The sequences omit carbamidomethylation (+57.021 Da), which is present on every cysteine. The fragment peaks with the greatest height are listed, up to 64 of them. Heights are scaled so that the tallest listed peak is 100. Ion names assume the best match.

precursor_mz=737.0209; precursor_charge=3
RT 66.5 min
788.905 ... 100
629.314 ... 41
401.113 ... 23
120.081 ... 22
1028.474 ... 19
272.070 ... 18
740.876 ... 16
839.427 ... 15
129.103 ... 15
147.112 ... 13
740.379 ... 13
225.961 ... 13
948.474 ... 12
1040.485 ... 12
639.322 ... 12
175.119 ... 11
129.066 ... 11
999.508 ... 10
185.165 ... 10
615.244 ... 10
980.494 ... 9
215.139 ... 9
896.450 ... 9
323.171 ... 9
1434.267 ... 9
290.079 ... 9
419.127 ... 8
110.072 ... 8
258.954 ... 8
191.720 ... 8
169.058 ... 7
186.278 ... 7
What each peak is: 175.119 [y1]; 629.314 [y5]; 1028.474 [y8]; 740.379 [y12(2+)]; 788.905 [y13(2+)]; 839.427 [y14(2+)]; 290.079 [b2]; 419.127 [b3]; 272.070 [b2-H2O]; 401.113 [b3-H2O]; 615.244 [b5-H2O]; 215.139 [int. LT]; 323.171 [int. PPQ]; 110.072 [H immonium]; 120.081 [F immonium]; 740.876 [y12(2+) M+1]
Interpretation: ECELTPPQLIHFDPWGNR
Match confidence: good
Modified residues: only the fixed ones
Calculated monoisotopic mass: 2208.0422 Da
Precursor mass error: -0.6 ppm
Matched intensity: 67%
Bonds covered: 8 of 17
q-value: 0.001
Measured neutral mass: 2208.041 Da

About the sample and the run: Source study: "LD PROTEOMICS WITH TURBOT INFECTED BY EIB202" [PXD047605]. The sample derives from Scophthalmus maximus. Conditions of this sample: material: liver lipid droplets; time: 48 hours post-injection; treatment: PBS injection (control). enzyme=trypsin. Acquisition: HCD on Q Exactive HF.